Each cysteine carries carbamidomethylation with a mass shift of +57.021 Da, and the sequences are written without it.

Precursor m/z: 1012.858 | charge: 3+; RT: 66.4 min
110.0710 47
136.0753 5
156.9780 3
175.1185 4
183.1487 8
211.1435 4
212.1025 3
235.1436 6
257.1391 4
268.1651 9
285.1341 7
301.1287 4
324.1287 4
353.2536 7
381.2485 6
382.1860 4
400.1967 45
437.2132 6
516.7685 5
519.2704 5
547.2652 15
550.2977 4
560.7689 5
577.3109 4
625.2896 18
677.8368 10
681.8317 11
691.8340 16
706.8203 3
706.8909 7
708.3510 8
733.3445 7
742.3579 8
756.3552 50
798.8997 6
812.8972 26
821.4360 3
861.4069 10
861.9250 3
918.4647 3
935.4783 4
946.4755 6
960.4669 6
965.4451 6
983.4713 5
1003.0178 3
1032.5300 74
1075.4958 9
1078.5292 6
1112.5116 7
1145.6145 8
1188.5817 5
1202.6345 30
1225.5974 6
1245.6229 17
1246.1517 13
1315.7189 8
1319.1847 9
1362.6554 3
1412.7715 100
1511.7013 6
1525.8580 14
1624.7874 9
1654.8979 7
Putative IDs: {"VYHFWQVDLGHELPIGLPNIMMAVTR": "almost certain"}
Modifications: none
Monoisotopic mass: 3035.5514 Da
Matched intensity: 81%
Cleavages seen: 19 of 25
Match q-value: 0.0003
Matched peaks:
110.0710  immonium H
136.0753  immonium Y
175.1185  y(1)
183.1487  internal LP-CO
211.1435  internal LP
212.1025  internal PN
235.1436  a(2)
257.1391  internal HF-CO
268.1651  internal PIG
285.1341  internal HF
301.1287  internal YH
324.1287  internal GHE
381.2485  internal LPIG
382.1860  b(3)-H2O
400.1967  b(3)
437.2132  internal LGHE
516.7685  y(9)^2
519.2704  a(4)
547.2652  b(4)
577.3109  y(5)
691.8340  b(11)^2
706.8909  y(13)^2
708.3510  y(6)
733.3445  b(5)
756.3552  b(12)^2
812.8972  b(13)^2
821.4360  y(7)
861.4069  b(6)
935.4783  y(8)
946.4755  b(16)^2
960.4669  b(7)
1003.0178  b(17)^2
1032.5300  y(9)
1075.4958  b(8)
1145.6145  y(10)
1188.5817  b(9)
1202.6345  y(11)
1315.7189  y(12)
1319.1847  y(23)^2
1412.7715  y(13)
1511.7013  b(12)
1525.8580  y(14)
1624.7874  b(13)
1654.8979  y(15)

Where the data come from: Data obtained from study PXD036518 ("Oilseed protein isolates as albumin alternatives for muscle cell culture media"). Sample details: organism: Brassica napus; material: rapeseed protein isolate; extract: alkaline extraction, acid precipitation, soluble at pH 7.2, ultrafiltration 3 kDa. Protease used: trypsin. MS2 spectra: HCD, acquired on Orbitrap Exploris 480.